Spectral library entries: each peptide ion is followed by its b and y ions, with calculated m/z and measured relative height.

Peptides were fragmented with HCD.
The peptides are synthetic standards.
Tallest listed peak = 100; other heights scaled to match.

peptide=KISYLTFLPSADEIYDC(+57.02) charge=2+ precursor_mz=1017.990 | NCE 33
    {179.0485, 100} y1
    {294.0754, 78} y2
    {329.2183, 4} b3
    {457.1388, 27} y3
    {492.2816, 5} b4
    {605.3657, 13} b5
    {668.8610, 4} b12++
    {706.4134, 9} b6
    {853.4818, 20} b7
    {966.5659, 75} b8
    {1069.4143, 13} y9
    {1150.6506, 4} b10
    {1336.7147, 16} b12
    {1465.7573, 34} b13
    {1578.8414, 12} b14

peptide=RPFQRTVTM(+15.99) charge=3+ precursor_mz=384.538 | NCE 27
    {166.0532, 100} y1
    {254.1611, 21} b2
    {267.1009, 16} y2
    {343.1983, 11} b5++
    {376.1920, 7} y6++
    {393.7221, 37} b6++
    {401.2296, 9} b3
    {443.2563, 65} b7++
    {493.7802, 93} b8++
    {623.3181, 9} y5

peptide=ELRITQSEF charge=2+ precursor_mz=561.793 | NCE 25
    {166.0863, 88} y1
    {243.1339, 2} b2
    {295.1288, 8} y2
    {371.2163, 5} b6++
    {382.1609, 9} y3
    {399.2350, 8} b3
    {414.7323, 12} b7++
    {479.2536, 17} b8++
    {510.2195, 4} y4
    {512.3191, 7} b4
    {613.3668, 12} b5
    {741.4254, 48} b6
    {828.4574, 48} b7
    {880.4523, 5} y7
    {957.5000, 100} b8

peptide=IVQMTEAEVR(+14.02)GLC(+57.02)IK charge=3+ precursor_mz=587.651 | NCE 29
    {147.1128, 7} y1
    {213.1598, 30} b2
    {260.1969, 3} y2
    {341.2183, 15} b3
    {420.2275, 4} y3
    {430.2628, 6} y7++
    {494.7841, 4} y8++
    {530.3026, 17} y9++
    {590.3331, 2} y5
    {594.8239, 20} y10++
    {645.3477, 49} y11++
    {702.3491, 5} b6
    {710.8680, 74} y12++
    {751.3787, 8} b13++
    {760.4498, 2} y6
    {774.8973, 100} y13++
    {807.9207, 3} b14++
    {824.4315, 22} y14++
    {859.5182, 3} y7
    {988.5608, 3} y8
    {1059.5979, 4} y9
    {1188.6405, 3} y10
    {1289.6882, 5} y11

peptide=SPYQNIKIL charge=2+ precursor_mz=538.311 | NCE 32
    {132.1019, 27} y1
    {185.0921, 66} b2
    {245.1860, 58} y2
    {348.1554, 21} b3
    {373.2809, 48} y3
    {416.2216, 8} b7++
    {446.2686, 5} y7++
    {472.7636, 22} b8++
    {476.2140, 28} b4
    {486.3650, 10} y4
    {494.7949, 49} y8++
    {590.2569, 59} b5
    {600.4079, 21} y5
    {703.3409, 100} b6
    {728.4665, 24} y6
    {831.4359, 38} b7
    {891.5298, 42} y7
    {944.5200, 14} b8
    {988.5826, 4} y8

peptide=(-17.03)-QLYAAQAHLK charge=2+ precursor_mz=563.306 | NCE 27
    {147.1128, 14} y1
    {225.1234, 4} b2
    {260.1969, 16} y2
    {298.6794, 2} y5++
    {334.1979, 6} y6++
    {369.7165, 33} y7++
    {388.1867, 73} b3
    {397.2558, 15} y3
    {451.2481, 53} y8++
    {459.2238, 52} b4
    {468.2929, 33} y4
    {507.7902, 2} y9++
    {530.2609, 19} b5
    {596.3515, 50} y5
    {658.3195, 3} b6
    {667.3886, 100} y6
    {729.3566, 6} b7
    {738.4257, 61} y7
    {866.4155, 12} b8
    {901.4890, 10} y8
    {979.4996, 10} b9

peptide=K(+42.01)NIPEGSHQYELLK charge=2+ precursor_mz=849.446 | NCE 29
    {147.1128, 7} y1
    {260.1969, 8} y2
    {285.1557, 100} b2
    {373.2809, 5} y3
    {398.2398, 54} b3
    {502.3235, 1} y4
    {650.8303, 23} y11++
    {663.3097, 4} b11++
    {665.3868, 4} y5
    {707.3723, 12} y12++
    {719.8517, 3} b12++
    {793.4454, 4} y6
    {930.5043, 4} y7
    {1017.5364, 3} y8
    {1033.5061, 1} b9
    {1074.5579, 7} y9
    {1203.6005, 3} y10
    {1300.6532, 84} y11
    {1325.6121, 3} b11
    {1413.7373, 6} y12
    {1438.6962, 3} b12
    {1551.7802, 1} b13

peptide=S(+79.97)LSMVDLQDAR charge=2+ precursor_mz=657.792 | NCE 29
    {175.1190, 14} y1
    {246.1561, 41} y2
    {281.0897, 17} b2
    {361.1830, 10} y3
    {368.1217, 17} b3
    {408.7141, 2} y7++
    {474.2344, 2} y8++
    {489.2416, 17} y4
    {499.1622, 2} b4
    {602.3256, 28} y5
    {717.3526, 100} y6
    {816.4210, 79} y7
    {947.4615, 39} y8
    {1034.4935, 35} y9

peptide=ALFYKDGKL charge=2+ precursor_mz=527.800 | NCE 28
    {132.1019, 7} y1
    {185.1284, 53} b2
    {260.1969, 2} y2
    {317.2183, 19} y3
    {332.1969, 17} b3
    {362.2054, 2} y6++
    {432.2453, 11} y4
    {435.7396, 90} y7++
    {462.2529, 3} b8++
    {492.2816, 29} y8++
    {495.2602, 2} b4
    {560.3402, 27} y5
    {723.4036, 58} y6
    {738.3821, 17} b6
    {795.4036, 2} b7
    {870.4720, 100} y7
    {923.4985, 5} b8
    {983.5560, 3} y8

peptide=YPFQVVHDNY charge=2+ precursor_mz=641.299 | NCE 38
    {182.0812, 11} y1
    {261.1234, 42} b2
    {296.1241, 7} y2
    {408.1918, 9} b3
    {411.1510, 5} y3
    {436.2267, 4} b7++
    {493.7402, 5} b8++
    {536.2504, 10} b4
    {548.2100, 100} y4
    {559.7669, 7} y9++
    {635.3188, 8} b5
    {647.2784, 27} y5
    {734.3872, 7} b6
    {746.3468, 18} y6
    {874.4053, 13} y7
    {1021.4738, 26} y8
    {1100.5160, 3} b9
    {1118.5265, 6} y9

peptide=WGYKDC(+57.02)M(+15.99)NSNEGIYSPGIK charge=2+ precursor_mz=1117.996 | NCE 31
    {147.1128, 6} y1
    {244.1080, 13} b2
    {260.1969, 6} y2
    {317.2183, 5} y3
    {407.1714, 11} b3
    {414.2711, 100} y4
    {501.3031, 38} y5
    {535.2664, 4} b4
    {650.2933, 12} b5
    {664.3665, 28} y6
    {777.4505, 4} y7
    {810.3239, 2} b6
    {834.4720, 15} y8
    {914.9138, 11} y16++
    {957.3593, 1} b7
    {963.5146, 5} y9
    {996.4455, 2} y17++
    {1024.9563, 4} y18++
    {1164.5895, 6} y11
    {1278.6324, 5} y12
    {1585.6985, 2} y14